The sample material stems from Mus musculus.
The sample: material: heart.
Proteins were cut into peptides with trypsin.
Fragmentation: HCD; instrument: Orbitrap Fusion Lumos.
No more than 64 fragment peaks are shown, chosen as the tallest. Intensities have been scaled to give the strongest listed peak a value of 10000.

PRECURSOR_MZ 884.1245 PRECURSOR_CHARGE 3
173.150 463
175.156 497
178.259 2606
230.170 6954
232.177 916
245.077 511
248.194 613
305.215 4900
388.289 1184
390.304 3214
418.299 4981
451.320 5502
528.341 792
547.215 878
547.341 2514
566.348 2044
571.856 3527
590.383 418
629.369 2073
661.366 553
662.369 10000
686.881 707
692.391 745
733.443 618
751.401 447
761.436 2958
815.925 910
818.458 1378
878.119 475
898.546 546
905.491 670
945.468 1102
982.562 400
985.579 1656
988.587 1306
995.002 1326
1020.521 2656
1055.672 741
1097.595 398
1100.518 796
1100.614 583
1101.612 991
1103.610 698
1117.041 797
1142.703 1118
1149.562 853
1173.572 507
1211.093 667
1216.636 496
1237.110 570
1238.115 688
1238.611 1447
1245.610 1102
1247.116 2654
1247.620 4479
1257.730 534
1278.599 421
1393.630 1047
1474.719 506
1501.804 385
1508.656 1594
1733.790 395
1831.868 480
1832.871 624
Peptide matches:
#1 (tmtpro)-IEDVGSDEEDDSGK(tmtpro)DK(tmtpro) - almost certain
PTMs: a TMTpro tag on the N-terminus, a TMTpro tag on K14 and a TMTpro tag on K16
Chemical formula: C92[13C]21H183N21[15N]6O44
Theoretical neutral mass: 2649.3439 Da
Precursor mass error: +2.9 ppm
Explained intensity: 63%
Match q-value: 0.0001
Protein: Heat shock protein HSP 90-beta (Hsp90ab1, P11499)
Observed mass: 2649.352 Da
Residues whose order the peaks leave open: G13-K14
Peak assignments: 451.320 is y_1, 566.348 is y_2, 1055.672 is y_4, 528.341 is y_4(2+), 1142.703 is y_5, 571.856 is y_5(2+), 1257.730 is y_6, 629.369 is y_6(2+), 686.881 is y_7(2+), 1501.804 is y_8, 751.401 is y_8(2+), 815.925 is y_9(2+), 945.468 is y_12(2+), 995.002 is y_13(2+), 1117.041 is y_15(2+), 418.299 is b_1, 547.341 is b_2, 662.369 is b_3, 761.436 is b_4, 818.458 is b_5, 905.491 is b_6, 1020.521 is b_7, 1149.562 is b_8, 1278.599 is b_9, 1393.630 is b_10, 1508.656 is b_11, 1100.518 is b_15(2+), 390.304 is a_1, 733.443 is a_4, 878.119 is precursor-18(3+), 245.077 is internal-ED, 692.391 is internal-DSGK(tmtpro), 305.215 is whole tag